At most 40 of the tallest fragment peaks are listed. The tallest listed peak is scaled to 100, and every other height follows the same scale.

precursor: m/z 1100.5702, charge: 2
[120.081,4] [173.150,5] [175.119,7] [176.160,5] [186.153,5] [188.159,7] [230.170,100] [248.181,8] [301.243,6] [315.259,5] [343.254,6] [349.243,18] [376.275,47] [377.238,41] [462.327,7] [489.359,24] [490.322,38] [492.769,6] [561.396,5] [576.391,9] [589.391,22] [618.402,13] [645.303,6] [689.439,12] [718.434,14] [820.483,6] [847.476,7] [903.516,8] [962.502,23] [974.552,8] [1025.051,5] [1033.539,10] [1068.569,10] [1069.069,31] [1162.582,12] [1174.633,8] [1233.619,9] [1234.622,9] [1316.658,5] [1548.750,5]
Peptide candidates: {"(tmt)-FLVEEDAEAM(ox)MAELK(tmt)": 0.95}
Formula: C91[13C]8H160N18[15N]2O31S2 | Explained intensity: 80% | Bonds covered: 14 of 14 | Source protein: Troponin C, isoform 1 (TpnC41C, P47947) | Protein positions: 76-90 | Taxon: Drosophila melanogaster | Stretches of unproven order: none
Identified fragments: 120.081 (immonium F) | 230.170 (whole tag) | 349.243 (a1) | 376.275 (y1) | 377.238 (b1) | 462.327 (a2) | 489.359 (y2) | 490.322 (b2) | 561.396 (a3) | 589.391 (b3) | 618.402 (y3) | 689.439 (y4) | 718.434 (b4) | 820.483 (y5) | 847.476 (b5) | 903.516 (y6-CH4SO) | 962.502 (b6) | 974.552 (y7-CH4SO) | 1033.539 (b7) | 1068.569 (prec-CH4SO^2) | 1162.582 (b8) | 1174.633 (y9-CH4SO) | 1233.619 (b9) | 1234.622 (b9 M+1) | 1316.658 (b10-CH4SO)

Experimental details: Organism: Drosophila melanogaster. Protease used: trypsin. Spectra were recorded on Orbitrap Fusion using HCD fragmentation.